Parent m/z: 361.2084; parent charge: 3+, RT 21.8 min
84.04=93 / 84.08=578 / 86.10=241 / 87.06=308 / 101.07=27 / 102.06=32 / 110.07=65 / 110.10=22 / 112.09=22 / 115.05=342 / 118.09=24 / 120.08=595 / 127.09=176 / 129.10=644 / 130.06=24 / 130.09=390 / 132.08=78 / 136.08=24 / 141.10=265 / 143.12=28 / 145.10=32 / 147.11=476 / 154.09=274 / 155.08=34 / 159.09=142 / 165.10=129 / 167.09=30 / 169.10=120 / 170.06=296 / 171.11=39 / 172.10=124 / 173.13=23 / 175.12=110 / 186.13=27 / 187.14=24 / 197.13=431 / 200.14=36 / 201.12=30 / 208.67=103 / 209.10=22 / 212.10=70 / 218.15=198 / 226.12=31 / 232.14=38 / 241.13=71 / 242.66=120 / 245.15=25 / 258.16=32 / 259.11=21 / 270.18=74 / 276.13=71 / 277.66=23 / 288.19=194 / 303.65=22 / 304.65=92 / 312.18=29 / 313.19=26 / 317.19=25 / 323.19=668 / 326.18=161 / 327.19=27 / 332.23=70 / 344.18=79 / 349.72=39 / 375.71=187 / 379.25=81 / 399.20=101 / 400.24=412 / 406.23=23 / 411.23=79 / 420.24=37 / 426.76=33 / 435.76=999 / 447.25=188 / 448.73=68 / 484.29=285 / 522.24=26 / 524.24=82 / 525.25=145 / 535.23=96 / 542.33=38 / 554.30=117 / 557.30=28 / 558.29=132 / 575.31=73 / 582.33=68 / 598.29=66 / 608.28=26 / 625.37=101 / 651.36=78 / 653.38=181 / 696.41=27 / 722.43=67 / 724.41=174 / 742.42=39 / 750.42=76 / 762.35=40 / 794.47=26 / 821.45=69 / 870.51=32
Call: GGPATRPQVAK
Reliability: 99%
Modifications: none | Molecular formula: C46H80N16O14 | Theoretical neutral mass: 1080.6040 Da | Mass error: -0.6 ppm | Bonds covered: 7 of 10 | Source protein: ROK family transcriptional regulator (RAM_15180, A0A9R0NVP1) | Organism: Amycolatopsis mediterranei | Neutral mass: 1080.603 Da | Order not shown by the fragments: P7-V9
Fragment annotation:
mz,ion
147.11,y1
218.15,y2
542.33,y5
349.72,y6^2
400.24,y7^2
870.51,y8
435.76,y8^2
484.29,y9^2
323.19,y9^3
115.05,b2
212.10,b3
129.10,y1-18
130.09,y1-17
200.14,y2-18
201.12,y2-17
426.76,y8-18^2
87.06,a2
226.12,GPA internal
651.36,PATRPQ internal
84.04,Imm-Q-17
84.08,Imm-K-17
101.07,Imm-Q
112.09,Imm-R-17

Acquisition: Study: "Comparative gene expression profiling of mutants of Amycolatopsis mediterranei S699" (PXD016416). The origin of the sample is Amycolatopsis mediterranei S699. Sample details: material: cells. Digestion protease: trypsin. Acquired on Q Exactive.